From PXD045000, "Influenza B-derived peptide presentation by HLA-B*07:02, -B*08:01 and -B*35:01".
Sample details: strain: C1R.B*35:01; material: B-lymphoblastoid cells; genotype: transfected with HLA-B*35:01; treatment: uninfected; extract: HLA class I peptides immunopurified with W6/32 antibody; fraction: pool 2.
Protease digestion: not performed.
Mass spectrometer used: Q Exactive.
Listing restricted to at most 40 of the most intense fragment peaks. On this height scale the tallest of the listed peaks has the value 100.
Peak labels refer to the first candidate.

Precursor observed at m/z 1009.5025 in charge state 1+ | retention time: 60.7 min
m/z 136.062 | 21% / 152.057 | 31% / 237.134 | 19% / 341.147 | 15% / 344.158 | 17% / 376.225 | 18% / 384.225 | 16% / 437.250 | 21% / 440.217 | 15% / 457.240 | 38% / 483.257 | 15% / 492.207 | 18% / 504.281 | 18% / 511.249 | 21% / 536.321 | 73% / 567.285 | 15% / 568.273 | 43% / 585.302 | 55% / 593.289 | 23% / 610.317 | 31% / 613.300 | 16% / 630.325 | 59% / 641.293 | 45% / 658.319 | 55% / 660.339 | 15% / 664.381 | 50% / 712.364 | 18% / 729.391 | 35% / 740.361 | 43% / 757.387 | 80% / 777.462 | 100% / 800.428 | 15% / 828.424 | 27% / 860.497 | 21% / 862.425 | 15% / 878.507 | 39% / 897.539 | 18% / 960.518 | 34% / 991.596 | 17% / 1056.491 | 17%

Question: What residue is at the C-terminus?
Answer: Tyrosine [Y].

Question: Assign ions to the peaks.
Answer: 862.425 is y8+; 658.319 is b6+; 757.387 is b7+ +V; 828.424 is b8+ +A; 641.293 is b6-NH3+; 740.361 is b7-NH3+; 630.325 is a6+; 729.391 is a7+; 800.428 is a8+; 341.147 is int PEN; 384.225 is int NGLV; 511.249 is int PENGL; 610.317 is int PENGLV

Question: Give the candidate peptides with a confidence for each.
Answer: FPENGLVAY
Confidence in the match: 99%
Also possible: none found

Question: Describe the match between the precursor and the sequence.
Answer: Calculation gives m/z 1009.4989, hence an error of +3.5 ppm.